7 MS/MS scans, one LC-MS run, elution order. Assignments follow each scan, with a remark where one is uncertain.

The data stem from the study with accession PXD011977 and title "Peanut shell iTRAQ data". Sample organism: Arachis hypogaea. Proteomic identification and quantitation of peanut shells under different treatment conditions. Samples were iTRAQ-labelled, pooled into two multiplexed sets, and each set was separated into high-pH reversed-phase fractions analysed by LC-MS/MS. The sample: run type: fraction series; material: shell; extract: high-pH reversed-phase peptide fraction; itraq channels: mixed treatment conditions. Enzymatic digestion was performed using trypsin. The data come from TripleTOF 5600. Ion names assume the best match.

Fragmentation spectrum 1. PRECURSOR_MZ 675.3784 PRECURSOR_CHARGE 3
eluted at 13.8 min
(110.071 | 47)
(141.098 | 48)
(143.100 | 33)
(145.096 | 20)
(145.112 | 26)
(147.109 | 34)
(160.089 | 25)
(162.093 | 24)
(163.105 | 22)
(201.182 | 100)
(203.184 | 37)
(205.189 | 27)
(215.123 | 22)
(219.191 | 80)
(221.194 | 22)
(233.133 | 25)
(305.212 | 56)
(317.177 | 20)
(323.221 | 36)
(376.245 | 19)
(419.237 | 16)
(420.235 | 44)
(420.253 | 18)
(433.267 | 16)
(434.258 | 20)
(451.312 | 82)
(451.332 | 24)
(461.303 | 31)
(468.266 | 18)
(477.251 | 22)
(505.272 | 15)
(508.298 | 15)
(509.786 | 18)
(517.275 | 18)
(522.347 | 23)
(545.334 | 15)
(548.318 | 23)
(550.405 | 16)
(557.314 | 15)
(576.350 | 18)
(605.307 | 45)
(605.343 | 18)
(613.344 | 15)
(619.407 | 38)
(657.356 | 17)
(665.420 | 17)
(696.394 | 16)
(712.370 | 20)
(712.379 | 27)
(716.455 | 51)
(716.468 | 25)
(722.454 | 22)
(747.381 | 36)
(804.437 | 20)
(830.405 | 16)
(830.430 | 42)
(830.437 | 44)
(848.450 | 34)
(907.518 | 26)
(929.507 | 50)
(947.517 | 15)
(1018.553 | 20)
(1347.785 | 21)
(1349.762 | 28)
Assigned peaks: intact tag = 305.212 | b1 = 420.235 | y1 = 451.312 | y3 = 665.420 | b6 = 747.381 | b7-H2O = 830.430 | b7 = 848.450 | y6 = 907.518 | b8-H2O = 929.507 | b8 = 947.517 | b9 = 1018.553
Rank 1: [iTRAQ8plex]-N[Deamidated]GGAAATVAVNAGDVK[iTRAQ8plex] (prob. 98%)
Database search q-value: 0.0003 | Protein's organism: Arachis hypogaea

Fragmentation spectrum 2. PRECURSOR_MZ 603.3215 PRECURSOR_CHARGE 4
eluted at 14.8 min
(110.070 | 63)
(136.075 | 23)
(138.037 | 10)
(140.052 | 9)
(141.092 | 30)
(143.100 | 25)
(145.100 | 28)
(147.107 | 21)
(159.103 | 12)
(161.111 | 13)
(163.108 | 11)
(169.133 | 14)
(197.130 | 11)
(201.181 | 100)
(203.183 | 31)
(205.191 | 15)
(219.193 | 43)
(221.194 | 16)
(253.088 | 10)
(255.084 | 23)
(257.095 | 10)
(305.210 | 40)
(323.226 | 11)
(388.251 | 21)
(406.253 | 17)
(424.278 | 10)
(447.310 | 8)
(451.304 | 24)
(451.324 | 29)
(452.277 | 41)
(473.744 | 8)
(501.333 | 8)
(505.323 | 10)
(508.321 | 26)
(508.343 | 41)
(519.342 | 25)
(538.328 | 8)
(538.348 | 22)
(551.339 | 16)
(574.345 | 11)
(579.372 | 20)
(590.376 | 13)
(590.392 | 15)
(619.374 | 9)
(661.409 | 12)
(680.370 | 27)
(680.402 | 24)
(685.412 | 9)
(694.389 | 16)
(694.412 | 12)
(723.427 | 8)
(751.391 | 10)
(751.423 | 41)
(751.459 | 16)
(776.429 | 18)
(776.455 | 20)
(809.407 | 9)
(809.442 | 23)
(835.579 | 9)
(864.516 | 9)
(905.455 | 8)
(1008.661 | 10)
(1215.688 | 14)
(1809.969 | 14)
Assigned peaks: intact tag = 305.210 | b1 = 406.253 | y1 = 451.324 | b2-H2O = 501.333 | y2 = 508.343 | b2 = 519.342 | y3 = 579.372 | b3 = 590.376 | b4 = 661.409 | b5 = 776.455 | y14-NH3^2 = 809.407
Rank 1: [iTRAQ8plex]-TLAADESQGN[Deamidated]GNPASLAGK[iTRAQ8plex] (prob. 65%); else [iTRAQ8plex]-TLAADESQGNGN[Deamidated]PASLAGK[iTRAQ8plex] (prob. 15%)

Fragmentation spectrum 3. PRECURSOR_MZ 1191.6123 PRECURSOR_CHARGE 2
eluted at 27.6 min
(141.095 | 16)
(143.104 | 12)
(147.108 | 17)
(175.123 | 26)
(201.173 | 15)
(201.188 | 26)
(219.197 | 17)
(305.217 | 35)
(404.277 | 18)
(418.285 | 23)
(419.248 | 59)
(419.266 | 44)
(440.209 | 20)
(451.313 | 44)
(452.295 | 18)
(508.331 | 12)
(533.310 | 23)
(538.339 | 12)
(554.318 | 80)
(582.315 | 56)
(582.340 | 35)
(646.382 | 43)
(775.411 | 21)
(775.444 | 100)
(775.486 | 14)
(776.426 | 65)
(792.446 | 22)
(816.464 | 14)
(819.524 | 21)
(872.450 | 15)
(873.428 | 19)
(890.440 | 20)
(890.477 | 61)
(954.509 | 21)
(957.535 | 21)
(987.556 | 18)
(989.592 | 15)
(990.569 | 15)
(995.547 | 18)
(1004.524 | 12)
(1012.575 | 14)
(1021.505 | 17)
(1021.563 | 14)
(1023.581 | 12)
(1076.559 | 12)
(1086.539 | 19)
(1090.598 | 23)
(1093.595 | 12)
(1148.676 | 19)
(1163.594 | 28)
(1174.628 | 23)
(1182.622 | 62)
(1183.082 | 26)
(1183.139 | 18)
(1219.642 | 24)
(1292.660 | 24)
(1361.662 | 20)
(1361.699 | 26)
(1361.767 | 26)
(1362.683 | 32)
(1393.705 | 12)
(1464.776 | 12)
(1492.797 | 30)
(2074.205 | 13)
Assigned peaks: b1 = 419.248 | int PLND = 440.209 | y5 = 533.310 | a2 = 554.318 | b2 = 582.315 | y6 = 646.382 | b4-NH3 = 775.411 | y7 = 775.444 | b4 = 792.446 | y8-H2O = 872.450 | y8-NH3 = 873.428 | y8 = 890.440 | b6 = 1021.505 | b8 = 1163.594 | precursor-H2O^2 = 1182.622 | precursor-NH3^2 = 1183.082 | b9 = 1292.660 | y13 = 1361.699 | b10 = 1393.705
Rank 1: [iTRAQ8plex]-NYPLNDAAETVN[Deamidated]EIGSTIR (prob. 85%)

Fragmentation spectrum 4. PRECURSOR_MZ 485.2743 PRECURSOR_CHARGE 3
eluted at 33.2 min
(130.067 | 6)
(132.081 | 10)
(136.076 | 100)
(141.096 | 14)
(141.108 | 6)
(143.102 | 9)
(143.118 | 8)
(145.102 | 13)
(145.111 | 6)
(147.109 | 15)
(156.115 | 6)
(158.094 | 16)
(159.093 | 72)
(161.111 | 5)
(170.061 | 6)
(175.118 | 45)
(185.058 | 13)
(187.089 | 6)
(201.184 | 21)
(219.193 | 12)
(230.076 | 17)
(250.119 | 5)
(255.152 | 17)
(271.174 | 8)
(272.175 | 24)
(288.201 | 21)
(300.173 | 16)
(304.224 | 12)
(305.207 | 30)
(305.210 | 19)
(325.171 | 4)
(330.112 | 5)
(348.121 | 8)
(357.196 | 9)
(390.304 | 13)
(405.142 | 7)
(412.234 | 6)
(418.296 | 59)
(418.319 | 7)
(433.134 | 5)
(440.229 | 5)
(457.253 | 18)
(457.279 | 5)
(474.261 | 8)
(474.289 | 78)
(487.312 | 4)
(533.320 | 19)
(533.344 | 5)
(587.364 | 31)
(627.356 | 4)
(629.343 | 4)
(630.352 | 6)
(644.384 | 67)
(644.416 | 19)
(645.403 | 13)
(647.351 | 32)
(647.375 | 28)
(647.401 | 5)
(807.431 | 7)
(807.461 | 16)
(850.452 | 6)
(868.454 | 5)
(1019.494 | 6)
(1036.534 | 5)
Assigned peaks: Y immonium = 136.076 | y1-NH3 = 158.094 | W immonium = 159.093 | y1 = 175.118 | int N[Deamidated]N = 230.076 | y2-NH3 = 271.174 | y2 = 288.201 | intact tag = 305.210 | a1 = 390.304 | b1 = 418.296 | y3-NH3 = 457.253 | y3 = 474.289 | b2 = 533.320 | y4 = 587.364 | y5-NH3 = 627.356 | b3-NH3 = 630.352 | y5 = 644.384 | b3 = 647.375 | y6 = 807.461 | y8-NH3 = 1019.494 | y8 = 1036.534
Rank 1: [iTRAQ8plex]-IN[Deamidated]NYGIWLR (prob. 95%)
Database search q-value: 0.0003

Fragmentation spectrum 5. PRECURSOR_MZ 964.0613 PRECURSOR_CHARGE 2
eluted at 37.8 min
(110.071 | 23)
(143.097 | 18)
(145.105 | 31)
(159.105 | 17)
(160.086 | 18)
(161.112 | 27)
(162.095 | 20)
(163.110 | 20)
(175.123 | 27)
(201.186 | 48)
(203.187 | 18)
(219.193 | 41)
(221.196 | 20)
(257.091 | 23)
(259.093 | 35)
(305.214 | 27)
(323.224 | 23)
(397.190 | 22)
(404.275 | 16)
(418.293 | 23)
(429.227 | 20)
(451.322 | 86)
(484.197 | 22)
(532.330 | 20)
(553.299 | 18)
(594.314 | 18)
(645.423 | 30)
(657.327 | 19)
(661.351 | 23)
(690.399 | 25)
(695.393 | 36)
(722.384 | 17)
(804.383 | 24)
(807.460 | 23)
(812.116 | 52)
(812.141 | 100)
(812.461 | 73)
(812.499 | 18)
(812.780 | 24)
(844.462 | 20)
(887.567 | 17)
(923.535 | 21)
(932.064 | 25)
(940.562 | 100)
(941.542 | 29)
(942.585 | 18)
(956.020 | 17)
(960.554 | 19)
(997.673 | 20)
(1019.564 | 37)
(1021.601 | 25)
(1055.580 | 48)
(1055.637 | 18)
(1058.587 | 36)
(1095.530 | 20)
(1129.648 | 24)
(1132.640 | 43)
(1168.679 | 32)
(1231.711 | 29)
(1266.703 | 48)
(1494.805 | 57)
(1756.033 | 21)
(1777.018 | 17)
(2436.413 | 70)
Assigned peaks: intact tag = 305.214 | b1 = 418.293 | y1 = 451.322 | y3 = 695.393 | b7 = 1019.564 | b8 = 1132.640 | b9 = 1231.711
Rank 1: [iTRAQ8plex]-LMGDLGQIVPM[Oxidation]K[iTRAQ8plex] selected as M+1 (prob. 30%)

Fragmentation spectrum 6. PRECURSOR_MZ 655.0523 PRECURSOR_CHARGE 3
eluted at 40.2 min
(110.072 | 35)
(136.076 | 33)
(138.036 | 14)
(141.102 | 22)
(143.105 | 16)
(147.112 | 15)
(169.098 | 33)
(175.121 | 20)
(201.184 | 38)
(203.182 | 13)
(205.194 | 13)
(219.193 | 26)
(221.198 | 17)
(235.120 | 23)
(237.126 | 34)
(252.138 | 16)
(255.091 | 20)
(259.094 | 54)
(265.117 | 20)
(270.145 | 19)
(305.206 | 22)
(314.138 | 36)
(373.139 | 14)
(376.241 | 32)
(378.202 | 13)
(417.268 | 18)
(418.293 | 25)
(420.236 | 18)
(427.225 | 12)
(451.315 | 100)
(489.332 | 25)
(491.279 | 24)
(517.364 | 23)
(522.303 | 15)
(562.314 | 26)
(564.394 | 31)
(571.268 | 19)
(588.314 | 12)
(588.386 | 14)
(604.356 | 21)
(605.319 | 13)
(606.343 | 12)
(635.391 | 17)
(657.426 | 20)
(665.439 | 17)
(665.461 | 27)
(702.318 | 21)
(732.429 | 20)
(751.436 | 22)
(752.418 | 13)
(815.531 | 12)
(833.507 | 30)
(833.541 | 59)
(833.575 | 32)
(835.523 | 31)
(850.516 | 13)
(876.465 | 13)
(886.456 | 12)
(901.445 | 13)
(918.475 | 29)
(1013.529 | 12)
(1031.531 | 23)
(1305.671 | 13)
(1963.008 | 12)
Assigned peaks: Y immonium = 136.076 | a2 = 237.126 | b2 = 265.117 | b3 = 378.202 | y5^2 = 417.268 | y1 = 451.315 | y2 = 564.394 | b5 = 605.319 | y3 = 665.439 | y5-H2O = 815.531 | y5 = 833.541 | b9-H2O = 1013.529 | b9 = 1031.531
Rank 1: TYLNLPSEIVPATLK[iTRAQ8plex] (prob. 99%)
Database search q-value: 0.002

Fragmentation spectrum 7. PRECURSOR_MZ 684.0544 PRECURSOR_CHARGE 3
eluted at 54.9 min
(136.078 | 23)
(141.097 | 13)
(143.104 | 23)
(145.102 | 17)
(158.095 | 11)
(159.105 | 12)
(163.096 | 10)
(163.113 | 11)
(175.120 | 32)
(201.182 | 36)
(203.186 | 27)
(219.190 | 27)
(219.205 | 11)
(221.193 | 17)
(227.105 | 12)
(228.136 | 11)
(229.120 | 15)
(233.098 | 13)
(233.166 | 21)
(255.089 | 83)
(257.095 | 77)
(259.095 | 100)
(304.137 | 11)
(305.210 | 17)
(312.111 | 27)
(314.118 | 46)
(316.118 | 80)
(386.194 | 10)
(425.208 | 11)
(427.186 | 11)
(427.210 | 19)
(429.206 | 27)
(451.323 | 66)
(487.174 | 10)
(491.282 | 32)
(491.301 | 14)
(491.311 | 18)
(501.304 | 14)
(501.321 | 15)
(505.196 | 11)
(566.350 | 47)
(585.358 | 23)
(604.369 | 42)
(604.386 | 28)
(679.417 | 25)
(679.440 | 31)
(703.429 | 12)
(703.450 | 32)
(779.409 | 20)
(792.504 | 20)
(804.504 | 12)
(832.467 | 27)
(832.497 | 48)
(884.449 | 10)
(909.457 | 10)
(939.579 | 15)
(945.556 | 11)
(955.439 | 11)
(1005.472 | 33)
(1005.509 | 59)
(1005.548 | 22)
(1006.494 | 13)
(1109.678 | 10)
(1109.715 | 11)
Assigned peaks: Y immonium = 136.078 | y1-NH3 = 158.095 | y1 = 175.120 | b1 = 491.301 | y4 = 501.321 | b2 = 604.369 | b3 = 703.450 | y6 = 779.409 | a4 = 804.504 | b4 = 832.497 | y8 = 1005.509
Rank 1: [iTRAQ8plex]-WLVEIVPEYDNIVR selected as M+1 (prob. 99%)
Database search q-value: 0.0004